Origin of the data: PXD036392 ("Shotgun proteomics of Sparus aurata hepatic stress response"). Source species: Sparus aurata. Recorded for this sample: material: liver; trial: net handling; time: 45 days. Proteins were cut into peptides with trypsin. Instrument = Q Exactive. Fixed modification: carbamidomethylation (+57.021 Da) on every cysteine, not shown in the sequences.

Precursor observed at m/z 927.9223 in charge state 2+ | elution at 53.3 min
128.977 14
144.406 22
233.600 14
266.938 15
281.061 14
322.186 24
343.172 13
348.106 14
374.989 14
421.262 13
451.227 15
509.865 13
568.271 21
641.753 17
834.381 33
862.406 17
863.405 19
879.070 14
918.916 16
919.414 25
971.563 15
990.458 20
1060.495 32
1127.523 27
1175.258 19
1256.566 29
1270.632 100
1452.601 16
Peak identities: 1256.566 y9+ | 1127.523 y8+ | 919.414 p-NH3++ | 322.186 y2+ | 990.458 y7+ | 862.406 y6+ | 918.916 p-H2O++ | 451.227 y3+
Top hit: STGPQQEHQTFYEFR
ID confidence: 90%
Modified residues: none
Mass error: -1.7 ppm
Share of listed intensity explained: 29%
Cleavages seen: 6 of 14
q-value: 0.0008
Protein match: Nipsnap homolog 3A (C. elegans) (NIPSNAP3B, A0A671TW62)
Neutral mass: 1853.830 Da
Cleavage: one end was not made by the enzyme
Stretches of unproven order: S1-Q6, T10-Y12, F14-R15